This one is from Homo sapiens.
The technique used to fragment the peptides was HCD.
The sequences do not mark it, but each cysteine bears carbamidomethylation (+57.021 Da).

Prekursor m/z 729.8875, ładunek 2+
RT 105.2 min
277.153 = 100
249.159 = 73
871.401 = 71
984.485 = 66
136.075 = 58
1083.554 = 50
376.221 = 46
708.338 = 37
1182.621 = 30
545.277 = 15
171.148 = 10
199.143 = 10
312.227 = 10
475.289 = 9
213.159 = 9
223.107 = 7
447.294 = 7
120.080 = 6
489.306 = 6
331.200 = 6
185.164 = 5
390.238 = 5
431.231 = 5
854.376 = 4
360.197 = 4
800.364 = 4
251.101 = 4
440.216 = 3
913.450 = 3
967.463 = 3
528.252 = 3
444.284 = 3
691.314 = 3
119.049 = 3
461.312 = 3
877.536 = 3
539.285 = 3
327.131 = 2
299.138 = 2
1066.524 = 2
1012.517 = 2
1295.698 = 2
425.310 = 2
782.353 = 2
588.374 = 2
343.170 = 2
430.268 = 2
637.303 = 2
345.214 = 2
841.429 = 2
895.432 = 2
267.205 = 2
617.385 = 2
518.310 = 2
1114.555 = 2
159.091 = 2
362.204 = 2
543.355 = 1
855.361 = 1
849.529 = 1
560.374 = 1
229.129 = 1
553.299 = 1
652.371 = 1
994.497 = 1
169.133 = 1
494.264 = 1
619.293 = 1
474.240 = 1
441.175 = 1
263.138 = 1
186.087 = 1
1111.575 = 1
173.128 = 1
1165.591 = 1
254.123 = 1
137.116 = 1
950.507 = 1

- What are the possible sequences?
  YLVVLYYNANRA
Confidence: very strong

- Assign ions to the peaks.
  imm. Y 136.08
internal-VV-CO 171.15
internal-LV-CO 185.16
internal-NA 186.09
internal-VV 199.14
internal-LV 213.16
y2-NH3 229.13
a2 249.16
b2 277.15
internal-YY-CO 299.14
internal-LVV 312.23
internal-YY 327.13
y3-NH3 343.17
y3 360.20
b3 376.22
internal-LVVL 425.31
y4 431.23
internal-LYY 440.22
internal-YYN 441.18
a4 447.29
b4 475.29
y5-NH3 528.25
internal-VLYY 539.29
y5 545.28
a5 560.37
b5 588.37
y6-NH3 691.31
y6 708.34
y7-NH3 854.38
y7 871.40
y8-NH3 967.46
y8 984.49
y9-NH3 1066.52
y9 1083.55
y10-NH3 1165.59
y10 1182.62
y11 1295.70